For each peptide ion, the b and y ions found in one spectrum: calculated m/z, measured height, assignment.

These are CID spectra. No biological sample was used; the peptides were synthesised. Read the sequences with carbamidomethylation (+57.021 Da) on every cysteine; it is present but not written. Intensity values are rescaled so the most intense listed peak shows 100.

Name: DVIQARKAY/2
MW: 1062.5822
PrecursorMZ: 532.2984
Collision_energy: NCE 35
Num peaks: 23
182.081 7 y1
215.103 22 b2
253.118 8 y2
269.161 1 y4++
304.679 1 y5++
328.187 9 b3
342.195 1 b6++
368.709 12 y6++
381.213 6 y3
406.243 3 b7++
425.251 100 y7++
441.761 76 b8++
456.245 3 b4
474.785 47 y8++
527.282 1 b5
537.314 10 y4
608.352 47 y5
683.383 13 b6
736.410 63 y6
811.478 21 b7
849.494 32 y7
882.516 4 b8
948.562 1 y8

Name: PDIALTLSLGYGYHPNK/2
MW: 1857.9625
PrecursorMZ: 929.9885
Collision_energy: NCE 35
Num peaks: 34
261.156 1 y2
326.171 15 b3
358.208 30 y3
397.208 16 b4
468.222 10 y8++
495.267 11 y4
510.292 13 b5
568.280 7 y10++
611.340 13 b6
658.331 9 y5
675.346 8 y12++
715.352 44 y6
724.424 10 b7
751.388 13 b14++
767.407 6 y14++
811.456 13 b8
823.949 14 y15++
856.936 6 b16++
878.416 29 y7
881.462 12 y16++
935.437 13 y8
981.562 12 b10
1048.521 45 y9
1135.553 100 y10
1144.625 9 b11
1201.646 17 b12
1248.637 41 y11
1349.685 58 y12
1364.710 10 b13
1462.769 18 y13
1501.769 64 b14
1533.806 7 y14
1598.821 7 b15
1712.864 13 b16

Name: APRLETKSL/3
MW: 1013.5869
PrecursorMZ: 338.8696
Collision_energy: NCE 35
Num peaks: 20
132.102 2 y1
163.103 1 b3++
169.097 2 b2
174.118 1 y3++
219.134 3 y2
224.642 1 y4++
284.166 13 b5++
289.163 1 y5++
325.198 3 b3
345.705 1 y6++
347.229 1 y3
423.756 14 y7++
438.282 1 b4
442.253 9 b8++
448.277 11 y4
472.282 100 y8++
567.325 1 b5
577.319 1 y5
668.373 1 b6
690.403 1 y6

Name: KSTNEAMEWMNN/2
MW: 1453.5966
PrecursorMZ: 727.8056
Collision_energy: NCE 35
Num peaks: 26
216.134 2 b2
247.104 20 y2
316.156 4 b6++
317.182 3 b3
378.144 28 y3
381.676 2 b7++
431.225 5 b4
446.197 3 b8++
539.237 12 b9++
560.267 24 b5
564.224 57 y4
604.757 19 b10++
631.305 32 b6
661.779 78 b11++
693.266 45 y5
762.345 68 b7
824.307 24 y6
891.388 100 b8
895.344 17 y7
1024.386 9 y8
1077.467 86 b9
1138.429 4 y9
1208.507 66 b10
1239.477 5 y10
1322.550 9 b11
1326.509 8 y11

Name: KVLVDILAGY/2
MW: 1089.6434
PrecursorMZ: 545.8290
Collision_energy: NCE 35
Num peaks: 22
182.081 33 y1
228.171 2 b2
239.103 56 y2
278.179 1 b5++
310.140 31 y3
334.721 1 b6++
341.255 12 b3
391.263 2 b7++
423.224 35 y4
426.781 6 b8++
440.323 65 b4
455.292 10 b9++
536.308 19 y5
555.350 18 b5
651.335 48 y6
668.434 42 b6
750.403 16 y7
781.518 62 b7
852.555 100 b8
863.487 6 y8
909.577 54 b9
962.556 1 y9

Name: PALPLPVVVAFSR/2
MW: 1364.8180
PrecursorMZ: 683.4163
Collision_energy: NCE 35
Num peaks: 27
262.151 1 y2
282.181 19 b3
379.234 4 b4
389.235 1 y7++
409.219 1 y3
437.761 3 y8++
480.257 2 y4
492.318 9 b5
494.303 1 y9++
542.829 9 y10++
579.325 2 y5
589.371 1 b6
599.371 25 y11++
634.890 1 y12++
678.393 1 y6
688.439 1 b7
777.462 1 y7
787.508 1 b8
874.515 28 y8
886.576 1 b9
957.613 1 b10
987.599 3 y9
1084.651 100 y10
1104.682 1 b11
1191.714 1 b12
1197.735 5 y11
1268.772 1 y12

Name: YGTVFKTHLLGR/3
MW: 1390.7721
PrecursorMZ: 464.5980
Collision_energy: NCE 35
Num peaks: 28
173.116 3 y3++
175.119 2 y1
221.092 17 b2
229.658 2 y4++
232.140 9 y2
298.187 7 y5++
322.140 16 b3
345.224 35 y3
348.689 9 b6++
348.711 9 y6++
412.759 13 y7++
421.208 5 b4
467.743 1 b8++
486.293 100 y8++
524.285 16 b9++
535.827 50 y9++
568.277 2 b5
580.827 3 b10++
586.351 91 y10++
595.367 7 y5
609.338 1 b11++
614.862 91 y11++
696.372 12 b6
696.415 12 y6
797.419 3 b7
824.510 2 y7
934.478 2 b8
971.578 1 y8

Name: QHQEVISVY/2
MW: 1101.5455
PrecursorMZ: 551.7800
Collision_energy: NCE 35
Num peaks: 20
182.081 38 y1
262.117 2 b4++
266.125 1 b2
281.150 24 y2
368.182 32 y3
368.193 32 b6++
394.183 8 b3
411.709 14 b7++
461.243 100 b8++
481.266 22 y4
487.751 3 y8++
523.226 16 b4
580.334 2 y5
622.294 23 b5
709.377 5 y6
735.378 70 b6
822.410 28 b7
837.435 1 y7
921.479 49 b8
974.494 1 y8

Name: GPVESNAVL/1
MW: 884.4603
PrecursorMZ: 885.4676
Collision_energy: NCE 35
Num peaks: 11
254.150 1 b3
383.193 12 b4
416.250 1 y4
470.225 3 b5
503.282 3 y5
584.267 5 b6
632.325 6 y6
655.305 28 b7
731.393 1 y7
754.373 100 b8
828.446 1 y8

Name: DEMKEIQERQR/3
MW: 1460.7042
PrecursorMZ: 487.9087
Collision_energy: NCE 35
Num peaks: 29
152.092 1 y2++
175.119 9 y1
230.143 6 y3++
245.077 22 b2
294.664 3 y4++
303.178 3 y2
317.131 1 b5++
358.694 11 y5++
373.673 3 b6++
376.117 5 b3
415.236 33 y6++
437.702 9 b7++
459.279 12 y3
479.757 100 y7++
502.224 3 b8++
504.212 5 b4
543.804 73 y8++
580.274 3 b9++
588.321 2 y4
609.325 79 y9++
633.255 6 b5
644.304 6 b10++
673.846 4 y10++
716.380 1 y5
746.339 3 b6
829.464 1 y6
874.398 1 b7
958.506 1 y7
1003.440 1 b8

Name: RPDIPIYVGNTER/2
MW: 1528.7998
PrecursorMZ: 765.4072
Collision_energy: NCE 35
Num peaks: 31
254.161 12 b2
304.162 2 y2
338.175 1 y6++
369.188 52 b3
405.209 1 y3
428.240 1 b7++
476.248 2 y8++
482.272 18 b4
506.285 4 b9++
519.252 7 y4
563.306 1 b10++
576.274 7 y5
579.325 2 b5
581.317 1 y10++
613.830 2 b11++
675.342 4 y6
678.351 3 b12++
687.357 3 y12++
692.409 10 b6
838.405 6 y7
855.472 6 b7
951.489 2 y8
954.541 12 b8
1011.562 2 b9
1048.542 53 y9
1125.605 3 b10
1161.626 100 y10
1226.653 2 b11
1276.653 29 y11
1355.695 9 b12
1373.706 13 y12

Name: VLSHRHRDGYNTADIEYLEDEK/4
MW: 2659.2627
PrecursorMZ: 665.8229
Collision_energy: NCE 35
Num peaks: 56
213.160 1 b2
219.129 1 b4++
244.142 3 b6+++
276.155 2 y2
296.175 1 b7+++
297.180 2 b5++
300.192 2 b3
317.158 2 y5++
334.518 2 b8+++
353.525 2 b9+++
391.182 7 y3
398.690 8 y6++
437.251 2 b4
463.211 3 y7++
479.576 9 b12+++
501.273 13 b8++
503.255 21 b13+++
520.225 31 y4
529.784 3 b9++
541.598 36 b14+++
577.267 12 y9++
579.292 31 b15+++
593.352 6 b5
611.315 6 b10++
612.785 13 y10++
622.306 100 b16+++
633.309 31 y5
644.294 9 y16+++
676.661 14 b17+++
689.980 5 y17+++
714.356 26 b18+++
718.861 5 b12++
720.330 3 y12++
730.411 2 b6
754.379 27 b13++
757.370 26 b19+++
787.700 4 y19+++
795.712 6 b20+++
796.372 34 y6
811.893 55 b14++
816.711 2 y20+++
830.373 12 y14++
838.726 21 b21+++
854.405 3 y21+++
868.435 12 b15++
886.512 2 b7
925.415 22 y7
932.956 33 b16++
965.937 1 y16++
1001.539 2 b8
1014.488 13 b17++
1034.466 2 y17++
1038.499 4 y8
1058.560 1 b9
1135.551 3 b19++
1153.526 9 y9

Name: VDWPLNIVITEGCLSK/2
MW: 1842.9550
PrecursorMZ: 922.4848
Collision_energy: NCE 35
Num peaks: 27
347.229 10 y3
401.182 12 b3
454.231 7 y8++
498.235 3 b4
507.260 5 y4
560.308 10 y10++
564.281 30 y5
611.319 11 b5
617.329 7 y11++
693.324 25 y6
725.362 9 b6
794.371 68 y7
838.446 56 b7
872.951 5 y15++
907.455 99 y8
1006.524 83 y9
1050.598 44 b9
1119.608 15 y10
1151.646 14 b10
1233.651 23 y11
1280.688 24 b11
1337.710 2 b12
1346.735 5 y12
1443.788 100 y13
1610.825 3 b14
1697.857 4 b15
1744.894 4 y15

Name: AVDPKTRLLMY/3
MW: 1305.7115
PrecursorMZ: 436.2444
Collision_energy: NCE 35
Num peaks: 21
171.113 17 b2
182.081 16 y1
256.147 1 b5++
286.140 25 b3
313.122 3 y2
383.193 1 b4
384.722 1 b7++
398.723 1 y6++
426.206 1 y3
462.770 1 y7++
497.806 6 b9++
511.287 89 b5
511.297 89 y8++
539.290 1 y4
563.326 56 b10++
568.810 100 y9++
618.344 9 y10++
695.391 1 y5
796.439 1 y6
924.534 1 y7
994.604 1 b9